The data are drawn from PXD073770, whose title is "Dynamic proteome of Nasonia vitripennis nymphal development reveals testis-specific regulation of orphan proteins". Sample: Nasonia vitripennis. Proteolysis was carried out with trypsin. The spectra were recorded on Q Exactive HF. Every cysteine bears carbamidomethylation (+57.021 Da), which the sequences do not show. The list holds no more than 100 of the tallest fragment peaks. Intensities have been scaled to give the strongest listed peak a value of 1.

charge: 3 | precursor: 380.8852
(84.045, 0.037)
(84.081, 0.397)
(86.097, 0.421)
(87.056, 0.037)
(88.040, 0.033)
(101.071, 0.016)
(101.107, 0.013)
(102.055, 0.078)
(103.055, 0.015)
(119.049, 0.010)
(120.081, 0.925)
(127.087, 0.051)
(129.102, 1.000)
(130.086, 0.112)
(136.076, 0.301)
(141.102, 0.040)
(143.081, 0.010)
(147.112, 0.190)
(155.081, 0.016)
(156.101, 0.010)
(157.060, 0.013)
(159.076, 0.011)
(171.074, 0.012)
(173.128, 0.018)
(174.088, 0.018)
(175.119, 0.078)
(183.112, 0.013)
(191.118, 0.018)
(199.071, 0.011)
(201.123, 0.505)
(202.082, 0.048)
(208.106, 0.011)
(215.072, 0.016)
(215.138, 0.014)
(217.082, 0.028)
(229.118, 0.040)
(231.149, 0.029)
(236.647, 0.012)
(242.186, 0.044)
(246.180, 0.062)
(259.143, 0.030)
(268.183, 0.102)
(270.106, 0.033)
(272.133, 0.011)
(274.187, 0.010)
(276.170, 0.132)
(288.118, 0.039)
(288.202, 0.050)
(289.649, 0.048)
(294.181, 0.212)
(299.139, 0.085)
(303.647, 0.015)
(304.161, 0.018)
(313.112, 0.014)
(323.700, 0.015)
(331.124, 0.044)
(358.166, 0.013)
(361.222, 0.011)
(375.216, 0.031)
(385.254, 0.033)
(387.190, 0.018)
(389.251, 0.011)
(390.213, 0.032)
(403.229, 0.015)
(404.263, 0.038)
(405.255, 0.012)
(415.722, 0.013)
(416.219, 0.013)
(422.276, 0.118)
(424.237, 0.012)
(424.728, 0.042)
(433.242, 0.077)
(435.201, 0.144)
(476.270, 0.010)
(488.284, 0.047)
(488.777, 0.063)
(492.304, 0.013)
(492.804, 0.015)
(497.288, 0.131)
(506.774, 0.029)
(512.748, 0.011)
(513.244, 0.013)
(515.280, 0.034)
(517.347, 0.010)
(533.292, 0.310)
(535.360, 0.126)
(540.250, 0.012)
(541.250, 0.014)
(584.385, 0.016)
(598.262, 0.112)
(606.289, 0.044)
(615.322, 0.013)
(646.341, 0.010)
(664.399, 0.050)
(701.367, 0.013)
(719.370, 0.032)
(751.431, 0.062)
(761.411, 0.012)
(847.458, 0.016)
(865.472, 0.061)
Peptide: FKNSEIKFK [0.99]
PTMs: none | Elemental formula: C54H85N13O14 | Explained intensity: 66% | Bond coverage: 8 of 8 | Observed mass: 1139.634 Da | Order taken from the database: none
Assigned peaks: 147.112 = y1, 294.181 = y2, 422.276 = y3, 535.360 = y4, 268.183 = y4 2+, 664.399 = y5, 751.431 = y6, 865.472 = y7, 433.242 = y7 2+, 497.288 = y8 2+, 276.170 = b2, 390.213 = b3, 606.289 = b5, 303.647 = b5 2+, 719.370 = b6, 847.458 = b7, 424.237 = b7 2+, 129.102 = y1-H2O, 130.086 = y1-NH3, 404.263 = y3-H2O, 517.347 = y4-H2O, 323.700 = y5-H2O 2+, 424.728 = y7-NH3 2+, 488.284 = y8-H2O 2+, 488.777 = y8-NH3 2+, 259.143 = b2-NH3, 415.722 = b7-NH3 2+, 174.088 = internal NS-CO, 199.071 = internal SE-H2O, 202.082 = internal NS, 217.082 = internal SE, 242.186 = internal IK, 313.112 = internal NSE-H2O, 331.124 = internal NSE, 389.251 = internal IKF, 84.045 = imm. E-H2O, 84.081 = imm. K-NH3, 86.097 = imm. L/I, 87.056 = imm. N, 101.107 = imm. K, 102.055 = imm. E, 120.081 = imm. F